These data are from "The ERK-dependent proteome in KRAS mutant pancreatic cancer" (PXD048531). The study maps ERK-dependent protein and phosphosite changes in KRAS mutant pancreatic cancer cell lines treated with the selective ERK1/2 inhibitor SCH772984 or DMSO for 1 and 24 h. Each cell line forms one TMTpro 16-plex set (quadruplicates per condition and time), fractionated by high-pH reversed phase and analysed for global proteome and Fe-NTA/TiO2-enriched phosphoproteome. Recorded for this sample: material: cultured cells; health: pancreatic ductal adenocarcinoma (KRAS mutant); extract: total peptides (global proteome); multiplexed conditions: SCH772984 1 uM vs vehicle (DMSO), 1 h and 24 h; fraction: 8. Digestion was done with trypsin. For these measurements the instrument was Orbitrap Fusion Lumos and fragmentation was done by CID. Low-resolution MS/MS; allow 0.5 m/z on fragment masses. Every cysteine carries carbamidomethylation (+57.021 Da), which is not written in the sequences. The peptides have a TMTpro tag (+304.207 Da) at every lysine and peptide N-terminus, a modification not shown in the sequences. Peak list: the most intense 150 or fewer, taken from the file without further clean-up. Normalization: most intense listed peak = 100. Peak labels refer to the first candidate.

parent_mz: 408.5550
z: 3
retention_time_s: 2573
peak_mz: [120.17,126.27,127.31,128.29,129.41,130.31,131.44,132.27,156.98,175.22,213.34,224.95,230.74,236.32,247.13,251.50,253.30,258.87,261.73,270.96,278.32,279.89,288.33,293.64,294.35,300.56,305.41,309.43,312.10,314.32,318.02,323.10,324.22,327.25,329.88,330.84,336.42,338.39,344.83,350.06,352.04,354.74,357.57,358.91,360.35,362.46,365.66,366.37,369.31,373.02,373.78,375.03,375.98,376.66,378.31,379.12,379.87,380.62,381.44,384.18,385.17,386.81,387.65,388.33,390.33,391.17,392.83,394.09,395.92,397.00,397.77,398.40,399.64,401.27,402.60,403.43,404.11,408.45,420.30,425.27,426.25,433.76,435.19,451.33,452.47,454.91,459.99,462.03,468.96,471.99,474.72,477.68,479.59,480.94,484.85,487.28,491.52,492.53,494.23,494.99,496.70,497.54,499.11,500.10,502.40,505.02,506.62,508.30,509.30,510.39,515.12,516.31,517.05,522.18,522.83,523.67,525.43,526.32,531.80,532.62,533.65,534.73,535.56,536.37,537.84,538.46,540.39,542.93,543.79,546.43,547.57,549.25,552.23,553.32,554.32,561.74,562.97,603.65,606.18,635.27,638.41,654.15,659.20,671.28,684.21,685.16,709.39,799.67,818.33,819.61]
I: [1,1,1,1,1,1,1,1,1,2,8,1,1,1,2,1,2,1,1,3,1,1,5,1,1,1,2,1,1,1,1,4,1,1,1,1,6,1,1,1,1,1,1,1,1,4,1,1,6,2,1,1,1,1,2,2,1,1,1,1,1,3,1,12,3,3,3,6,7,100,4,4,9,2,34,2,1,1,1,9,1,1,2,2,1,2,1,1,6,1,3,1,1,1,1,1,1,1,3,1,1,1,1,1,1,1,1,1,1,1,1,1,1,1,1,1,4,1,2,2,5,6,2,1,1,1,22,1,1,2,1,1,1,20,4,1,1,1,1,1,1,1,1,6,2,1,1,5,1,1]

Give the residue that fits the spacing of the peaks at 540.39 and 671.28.
A gap of 130.89 fits methionine (M), residue mass 131.04.

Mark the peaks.
175.22 y1 +R | 288.33 y2 +L | 425.27 y3 +H | 213.34 y3++ | 540.39 y4 +D | 270.96 y4++ | 671.28 y5 +M | 336.42 y5++ | 553.32 b2 +TF | 468.96 b5++ +MDH | 402.60 parent-H2O+++ | 426.25 y3 M+1 | 554.32 b2 M+1

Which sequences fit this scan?
TFMDHLR
ID confidence: good, 95%

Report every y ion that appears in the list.
y1, y2, y3, y4 and y5.

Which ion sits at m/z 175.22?
The ion y1 accounts for m/z 175.22: the last residue (R), charge 1+.

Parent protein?
E3 ubiquitin-protein ligase UBR2 (UBR2, Q8IWV8), residues 444 to 450.